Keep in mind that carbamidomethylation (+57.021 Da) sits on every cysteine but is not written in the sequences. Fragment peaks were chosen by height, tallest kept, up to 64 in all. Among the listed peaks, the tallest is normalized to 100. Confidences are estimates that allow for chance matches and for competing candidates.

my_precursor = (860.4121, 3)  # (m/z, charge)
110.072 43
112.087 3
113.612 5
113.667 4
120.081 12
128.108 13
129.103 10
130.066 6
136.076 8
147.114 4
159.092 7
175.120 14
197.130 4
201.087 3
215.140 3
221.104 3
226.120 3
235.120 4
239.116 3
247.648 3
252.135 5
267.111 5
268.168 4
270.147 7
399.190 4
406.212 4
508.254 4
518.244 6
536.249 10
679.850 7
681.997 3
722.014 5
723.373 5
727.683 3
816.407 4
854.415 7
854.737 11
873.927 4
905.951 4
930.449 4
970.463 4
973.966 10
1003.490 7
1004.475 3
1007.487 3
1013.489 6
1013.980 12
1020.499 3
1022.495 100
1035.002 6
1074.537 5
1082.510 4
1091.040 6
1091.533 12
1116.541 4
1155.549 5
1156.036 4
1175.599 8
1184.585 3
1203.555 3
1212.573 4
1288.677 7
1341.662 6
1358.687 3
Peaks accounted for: 110.072 [imm. H], 112.087 [imm. R-NH3], 120.081 [imm. F], 128.108 [a_1], 136.076 [imm. Y], 159.092 [imm. W], 175.120 [y_1], 226.120 [int PQ], 235.120 [int HP], 239.116 [int EH-CO], 247.648 [y_3(2+)], 252.135 [b_2-H2O], 267.111 [int EH], 270.147 [b_2], 399.190 [b_3], 508.254 [a_4], 518.244 [b_4-H2O], 536.249 [b_4], 679.850 [y_10(2+)], 723.373 [y_11(2+)], 727.683 [y_17(3+)], 816.407 [y_12(2+)], 854.415 [precursor-H2O(3+)], 854.737 [precursor-NH3(3+)], 930.449 [y_14(2+)], 973.966 [y_15(2+)], 1013.489 [y_16-H2O(2+)], 1013.980 [y_16-NH3(2+)], 1020.499 [y_7], 1022.495 [y_16(2+)], 1082.510 [y_17-NH3(2+)], 1116.541 [y_8-NH3], 1155.549 [y_18(2+)], 1203.555 [y_19-H2O(2+)], 1212.573 [y_19(2+)], 1341.662 [y_10-NH3], 1358.687 [y_10]
First choice: (+42.01)-LNEHPSNNWSPQLSYFEYRR
Chance of being right: 85%
Modified residues: acetylation on the N-terminus
Monoisotopic mass: 2578.1989 Da
Error: +6.0 ppm
Matched intensity: 73%
Bond coverage: 12 of 19
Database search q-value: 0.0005
Measured neutral mass: 2578.214 Da

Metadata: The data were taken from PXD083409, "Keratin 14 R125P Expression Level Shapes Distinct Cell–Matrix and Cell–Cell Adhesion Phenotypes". Taxonomy: Homo sapiens. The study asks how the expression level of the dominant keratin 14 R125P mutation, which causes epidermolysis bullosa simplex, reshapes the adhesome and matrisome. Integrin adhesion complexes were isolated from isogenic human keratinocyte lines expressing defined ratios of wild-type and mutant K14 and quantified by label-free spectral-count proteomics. Sample conditions: material: integrin adhesion complexes from keratinocytes; time: 72 h culture; extract: DTBP-crosslinked integrin adhesion complex isolation, in-gel trypsin digestion. Proteins were digested with trypsin. Which instrument? Q Exactive HF.